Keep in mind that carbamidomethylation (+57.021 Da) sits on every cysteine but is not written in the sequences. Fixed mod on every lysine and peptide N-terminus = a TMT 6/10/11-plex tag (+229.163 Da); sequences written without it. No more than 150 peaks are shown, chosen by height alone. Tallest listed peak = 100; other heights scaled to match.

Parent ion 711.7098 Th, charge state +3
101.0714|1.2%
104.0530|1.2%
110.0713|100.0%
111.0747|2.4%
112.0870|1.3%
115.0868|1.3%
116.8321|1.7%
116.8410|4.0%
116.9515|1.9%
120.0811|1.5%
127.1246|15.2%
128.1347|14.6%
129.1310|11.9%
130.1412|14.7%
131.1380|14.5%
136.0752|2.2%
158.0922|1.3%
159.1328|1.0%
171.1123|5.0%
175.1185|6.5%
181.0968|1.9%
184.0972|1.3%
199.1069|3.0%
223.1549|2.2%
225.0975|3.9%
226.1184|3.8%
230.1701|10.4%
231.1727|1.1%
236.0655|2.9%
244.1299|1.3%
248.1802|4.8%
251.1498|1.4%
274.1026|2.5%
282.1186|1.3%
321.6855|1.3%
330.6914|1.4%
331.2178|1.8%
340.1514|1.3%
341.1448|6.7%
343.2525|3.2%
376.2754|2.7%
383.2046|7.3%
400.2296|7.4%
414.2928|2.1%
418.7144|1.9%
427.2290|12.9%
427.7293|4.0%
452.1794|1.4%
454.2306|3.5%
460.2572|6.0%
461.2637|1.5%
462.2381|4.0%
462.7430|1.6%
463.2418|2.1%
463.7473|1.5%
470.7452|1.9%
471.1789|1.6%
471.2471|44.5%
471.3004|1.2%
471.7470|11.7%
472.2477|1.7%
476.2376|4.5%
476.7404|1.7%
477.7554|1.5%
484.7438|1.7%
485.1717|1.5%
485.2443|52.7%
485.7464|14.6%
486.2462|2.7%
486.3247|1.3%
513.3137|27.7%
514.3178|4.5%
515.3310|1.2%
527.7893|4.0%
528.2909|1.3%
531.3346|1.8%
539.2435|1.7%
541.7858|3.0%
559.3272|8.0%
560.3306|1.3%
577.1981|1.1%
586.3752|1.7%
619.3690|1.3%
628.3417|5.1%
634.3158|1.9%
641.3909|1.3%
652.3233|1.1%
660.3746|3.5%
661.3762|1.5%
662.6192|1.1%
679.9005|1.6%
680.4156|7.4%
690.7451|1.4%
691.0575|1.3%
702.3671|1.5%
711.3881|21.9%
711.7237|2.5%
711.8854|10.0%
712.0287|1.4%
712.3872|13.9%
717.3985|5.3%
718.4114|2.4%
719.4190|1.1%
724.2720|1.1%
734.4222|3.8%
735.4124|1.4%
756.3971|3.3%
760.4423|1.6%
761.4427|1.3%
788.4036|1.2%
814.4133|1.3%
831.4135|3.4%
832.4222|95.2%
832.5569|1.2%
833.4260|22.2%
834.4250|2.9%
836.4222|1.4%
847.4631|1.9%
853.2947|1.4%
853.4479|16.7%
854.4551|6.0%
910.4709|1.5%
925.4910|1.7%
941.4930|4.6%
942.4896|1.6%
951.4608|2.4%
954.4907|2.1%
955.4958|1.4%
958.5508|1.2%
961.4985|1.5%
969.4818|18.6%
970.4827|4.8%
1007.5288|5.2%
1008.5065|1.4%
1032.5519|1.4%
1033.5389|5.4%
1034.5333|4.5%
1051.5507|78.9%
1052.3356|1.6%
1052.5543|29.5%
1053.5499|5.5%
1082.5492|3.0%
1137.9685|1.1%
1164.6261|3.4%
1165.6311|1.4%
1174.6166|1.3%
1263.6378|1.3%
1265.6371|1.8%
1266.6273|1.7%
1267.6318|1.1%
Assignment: TEVTGDHIPTPQDLPQR
How sure: 99%
PTMs: only the fixed ones
Calculated monoisotopic mass: 2132.1065 Da
Explained intensity: 74%
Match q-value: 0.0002
Protein match: cAMP-regulated phosphoprotein 19 (ARPP19, Q5ZLY8)
Location: 85-101
Precursor neutral mass: 2132.108 Da
Order not shown by the fragments: P15-Q16
Peak labels:
175.1185 → y1
400.2296 → y3
513.3137 → y4
628.3417 → y5
756.3971 → y6
853.4479 → y7
427.2290 → y7++
954.4907 → y8
477.7554 → y8++
1051.5507 → y9
1164.6261 → y10
331.2178 → b1
460.2572 → b2
559.3272 → b3
660.3746 → b4
717.3985 → b5
832.4222 → b6
969.4818 → b7
485.2443 → b7++
541.7858 → b8++
158.0922 → y1-NH3
383.2046 → y3-NH3
836.4222 → y7-NH3
418.7144 → y7-NH3++
1033.5389 → y9-H2O
814.4133 → b6-H2O
476.2376 → b7-H2O++
531.3346 → a3
941.4930 → a7
171.1123 → internal PT-CO
181.0968 → internal PT-H2O
199.1069 → internal PT
223.1549 → internal HI-CO
226.1184 → internal PQ
251.1498 → internal HI
274.1026 → internal TGD
341.1448 → internal PQD
454.2306 → internal PQDL
539.2435 → internal PTPQD
101.0714 → imm Q
110.0713 → imm H
112.0870 → imm R-NH3
230.1701 → tag ion
127.1246 → tag reporter
128.1347 → tag reporter
129.1310 → tag reporter
130.1412 → tag reporter
131.1380 → tag reporter
111.0747 → imm H iso1
231.1727 → tag ion iso1
427.7293 → y7++ iso1
461.2637 → b2 iso1
476.7404 → b7-H2O++ iso1
485.7464 → b7++ iso1
486.2462 → b7++ iso2
514.3178 → y4 iso1
560.3306 → b3 iso1
661.3762 → b4 iso1
833.4260 → b6 iso1
834.4250 → b6 iso2
854.4551 → y7 iso1
942.4896 → a7 iso1
955.4958 → y8 iso1
970.4827 → b7 iso1
1034.5333 → y9-H2O iso1
1052.5543 → y9 iso1
1053.5499 → y9 iso2
1165.6311 → y10 iso1

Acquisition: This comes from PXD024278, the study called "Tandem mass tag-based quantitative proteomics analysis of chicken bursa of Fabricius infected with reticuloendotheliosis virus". The sample originates from Gallus gallus. The sample: strain: specific-pathogen-free chicken; material: bursa of Fabricius; fraction: 5. Digestion protease: trypsin. The measurements used Q Exactive Plus as the mass spectrometer and HCD for fragmentation.